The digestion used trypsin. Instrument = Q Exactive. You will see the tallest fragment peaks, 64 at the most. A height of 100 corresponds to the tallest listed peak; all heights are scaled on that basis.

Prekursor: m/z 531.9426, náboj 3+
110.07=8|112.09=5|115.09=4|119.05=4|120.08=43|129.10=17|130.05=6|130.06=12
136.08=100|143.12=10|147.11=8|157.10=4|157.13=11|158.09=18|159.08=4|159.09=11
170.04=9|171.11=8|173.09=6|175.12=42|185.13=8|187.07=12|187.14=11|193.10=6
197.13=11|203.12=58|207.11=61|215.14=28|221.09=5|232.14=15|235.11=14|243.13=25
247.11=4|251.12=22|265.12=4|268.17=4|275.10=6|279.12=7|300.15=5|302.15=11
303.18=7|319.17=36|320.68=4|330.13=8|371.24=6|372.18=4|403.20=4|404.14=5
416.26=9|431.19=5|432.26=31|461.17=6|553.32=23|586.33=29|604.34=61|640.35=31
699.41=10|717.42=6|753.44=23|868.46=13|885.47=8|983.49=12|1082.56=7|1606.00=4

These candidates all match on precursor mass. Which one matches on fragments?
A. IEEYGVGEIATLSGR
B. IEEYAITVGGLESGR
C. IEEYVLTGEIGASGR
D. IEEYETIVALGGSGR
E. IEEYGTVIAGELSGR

Choose A, IEEYGVGEIATLSGR.

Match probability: 99%
Labelled peaks: imm. R-NH3 112.09 | GV-CO internal 129.10 | imm. Y 136.08 | GV internal 157.10 | IA-CO internal 157.13 | y1-NH3 158.09 | GE-CO internal 159.08 | AT internal 173.09 | y1 175.12 | IA internal 185.13 | GE internal 187.07 | YG-CO internal 193.10 | a2 215.14 | YG internal 221.09 | y2 232.14 | b2 243.13 | GEI internal 300.15 | y3-NH3 302.15 | y3 319.17 | b3 372.18 | y4 432.26 | y6-H2O 586.33 | y6 604.34 | y7-H2O 699.41 | y7 717.42 | y9-H2O 885.47
Apparently also in the isolation window: AYFMVDDLSHLQR, charge 3, m/z 532.26; its peaks: b2 235.11 | y2 303.18 | y3 416.26 | y4 553.32 | y5 640.35 | y6 753.44 | y7 868.46 | y8 983.49 | y9 1082.56